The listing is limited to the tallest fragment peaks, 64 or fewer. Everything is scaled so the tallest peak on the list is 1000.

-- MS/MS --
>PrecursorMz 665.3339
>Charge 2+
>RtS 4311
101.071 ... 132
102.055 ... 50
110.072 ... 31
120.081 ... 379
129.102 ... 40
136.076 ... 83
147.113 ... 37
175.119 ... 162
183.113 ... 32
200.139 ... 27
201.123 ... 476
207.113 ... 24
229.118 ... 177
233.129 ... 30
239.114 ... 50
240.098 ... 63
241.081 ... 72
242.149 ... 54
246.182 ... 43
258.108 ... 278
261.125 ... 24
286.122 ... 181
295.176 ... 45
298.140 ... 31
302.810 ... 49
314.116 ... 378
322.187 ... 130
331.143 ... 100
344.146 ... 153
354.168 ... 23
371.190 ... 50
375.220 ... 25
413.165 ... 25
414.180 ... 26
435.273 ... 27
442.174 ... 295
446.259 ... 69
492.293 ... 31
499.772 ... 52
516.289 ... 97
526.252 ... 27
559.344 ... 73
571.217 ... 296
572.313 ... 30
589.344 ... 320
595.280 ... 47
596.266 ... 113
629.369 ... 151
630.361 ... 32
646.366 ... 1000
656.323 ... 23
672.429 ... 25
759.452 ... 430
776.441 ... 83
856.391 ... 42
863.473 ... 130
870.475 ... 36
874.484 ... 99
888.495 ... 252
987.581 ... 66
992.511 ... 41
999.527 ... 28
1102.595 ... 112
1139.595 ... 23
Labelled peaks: 101.071 -> imm. Q, 102.055 -> imm. E, 120.081 -> imm. F, 175.119 -> y1, 240.098 -> internal QE-18, 242.149 -> internal LQ, 258.108 -> internal QE, 286.122 -> a3, 314.116 -> b3, 322.187 -> y2, 371.190 -> internal LQE, 414.180 -> a4, 435.273 -> y3, 442.174 -> b4, 492.293 -> y4, 499.772 -> y9-18^2, 571.217 -> b5, 572.313 -> y5-17, 589.344 -> y5, 646.366 -> y6, 656.323 -> p-18^2, 759.452 -> y7, 870.475 -> y8-18, 888.495 -> y8, 999.527 -> y9-17
Possible identities:
- C[Pyro-carbamidomethyl]GLQELGPGLFR, probability 0.70
- other, probability 0.30

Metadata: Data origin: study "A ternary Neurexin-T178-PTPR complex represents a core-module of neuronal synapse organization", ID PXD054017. The study covers Mus musculus and Rattus norvegicus. The protein sample was treated with trypsin for digestion.